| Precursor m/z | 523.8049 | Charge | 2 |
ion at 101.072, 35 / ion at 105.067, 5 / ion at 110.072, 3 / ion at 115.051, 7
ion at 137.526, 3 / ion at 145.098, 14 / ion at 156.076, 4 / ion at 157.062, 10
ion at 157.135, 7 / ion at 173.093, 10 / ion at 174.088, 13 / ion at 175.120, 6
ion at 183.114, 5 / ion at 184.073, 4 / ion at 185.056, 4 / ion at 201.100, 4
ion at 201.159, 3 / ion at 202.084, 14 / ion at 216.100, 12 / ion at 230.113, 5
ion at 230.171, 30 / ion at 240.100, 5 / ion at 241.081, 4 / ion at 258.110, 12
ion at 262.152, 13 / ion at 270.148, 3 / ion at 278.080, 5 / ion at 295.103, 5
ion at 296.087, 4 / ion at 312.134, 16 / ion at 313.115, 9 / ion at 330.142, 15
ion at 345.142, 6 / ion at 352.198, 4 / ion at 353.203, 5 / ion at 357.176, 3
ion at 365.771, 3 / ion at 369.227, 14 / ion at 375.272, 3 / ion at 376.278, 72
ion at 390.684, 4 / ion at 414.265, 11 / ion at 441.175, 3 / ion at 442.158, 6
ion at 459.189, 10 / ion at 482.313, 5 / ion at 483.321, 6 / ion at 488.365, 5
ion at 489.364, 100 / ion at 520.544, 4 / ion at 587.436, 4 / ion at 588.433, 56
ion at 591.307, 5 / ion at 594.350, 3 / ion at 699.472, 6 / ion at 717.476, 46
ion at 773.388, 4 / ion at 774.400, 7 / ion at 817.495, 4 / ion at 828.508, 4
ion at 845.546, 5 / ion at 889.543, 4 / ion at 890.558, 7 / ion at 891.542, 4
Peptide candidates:
1. NSQEVLK[+229.1629]: high
Mass error: -1.7 ppm; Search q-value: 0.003; Species: Mus musculus; Residues the ladder does not order: N1-S2
Fragment ions:
mz,ion
101.072,imm(Q)
174.088,a2
184.073,b2-18
185.056,b2-17
202.084,b2
216.100,int(SQ)
230.113,int(QE-28)
230.171,cleaved tag
240.100,int(QE-18)
258.110,int(QE)
312.134,b3-18
313.115,b3-17
330.142,b3
345.142,int(SQE)
376.278,y1
414.265,y5-18^2
441.175,b4-18
442.158,b4-17
459.189,b4
489.364,y2
588.433,y3
699.472,y4-18
717.476,y4
828.508,y5-17

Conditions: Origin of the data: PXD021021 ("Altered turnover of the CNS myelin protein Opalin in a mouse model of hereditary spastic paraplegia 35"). Sample source (organism): Mus musculus. Sample conditions: material: brain myelin; mixed conditions: wild type and FA2H knockout at 6, 13 and 17 months. The proteins underwent trypsin digestion. The spectra were recorded on LTQ Orbitrap Velos. The peak lists were processed by MaxQuant, which moves fragments of known charge to their 1+ m/z.